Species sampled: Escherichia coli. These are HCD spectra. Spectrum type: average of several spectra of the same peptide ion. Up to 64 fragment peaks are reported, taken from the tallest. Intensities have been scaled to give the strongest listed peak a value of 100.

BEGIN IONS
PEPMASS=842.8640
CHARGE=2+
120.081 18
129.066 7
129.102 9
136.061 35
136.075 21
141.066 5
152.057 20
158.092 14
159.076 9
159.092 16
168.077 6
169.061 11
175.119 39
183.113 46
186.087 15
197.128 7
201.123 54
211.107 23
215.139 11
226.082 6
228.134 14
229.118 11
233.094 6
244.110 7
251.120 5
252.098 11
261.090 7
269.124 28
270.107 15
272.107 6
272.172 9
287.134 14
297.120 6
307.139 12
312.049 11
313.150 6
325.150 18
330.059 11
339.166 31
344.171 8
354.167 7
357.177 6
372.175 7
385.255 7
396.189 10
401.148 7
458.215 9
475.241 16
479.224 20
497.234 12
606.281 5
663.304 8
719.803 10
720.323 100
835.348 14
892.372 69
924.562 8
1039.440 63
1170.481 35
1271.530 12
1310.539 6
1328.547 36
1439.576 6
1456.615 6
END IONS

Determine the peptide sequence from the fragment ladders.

Precursor (2+) at m/z 842.8640: neutral mass 1683.713 Da.

y ladder (C-terminus first), start = water + proton (19.018):
y1 175.119: +156.101 = R
y? 475.241: +300.122 = possibly H + Y, or N + W
y? 606.281: +131.040 = M
y? 663.304: +57.023 = G
y? 720.323: +57.019 = G
y? 835.348: +115.025 = D
y? 892.372: +57.024 = G
y? 1039.440: +147.068 = F
y? 1170.481: +131.041 = M
y? 1271.530: +101.049 = T
y? 1328.547: +57.017 = G
y? 1456.615: +128.068 = Q
Gap from the last y ion to MH+: 228.11 = possibly D + L/I, or E + V, or M + P, or N + N

From the N-terminus, the b series, with one proton (1.007) as its origin:
b2 229.118: +228.111 = possibly D + L/I, or E + V, or M + P
b3 357.177: +128.059 = Q

These singly charged ions give only part of the sequence: [gap 228.111]QGTMFGDGGM[gap 300.122]R.

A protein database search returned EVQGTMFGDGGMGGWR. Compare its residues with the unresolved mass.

228.111 Da is EV, whose residues add up to 228.111.
300.122 Da is GGW, whose residues add up to 300.122.
The whole peptide comes to 1683.713 Da, against 1683.713 measured.

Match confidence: 99%
Fragment annotation: {"120.081": "immonium F", "141.066": "int GT-H2O", "158.092": "y1-NH3", "159.076": "int GT", "159.092": "immonium W", "175.119": "y1", "186.087": "int QG", "201.123": "a2", "211.107": "b2-H2O", "228.134": "int VQ", "229.118": "b2", "233.094": "int TM", "244.110": "int GW", "269.124": "int QGT-H2O", "287.134": "int QGT", "339.166": "b3-H2O", "344.171": "y2-NH3", "357.177": "b3", "396.189": "b4-H2O", "458.215": "y4-NH3", "475.241": "y4", "497.234": "b5-H2O", "606.281": "y5", "663.304": "y6", "719.803": "y14-H2O++", "720.323": "y7", "835.348": "y8", "892.372": "y9", "1039.440": "y10", "1170.481": "y11", "1271.530": "y12", "1310.539": "y13-H2O", "1328.547": "y13", "1439.576": "y14-NH3", "1456.615": "y14"}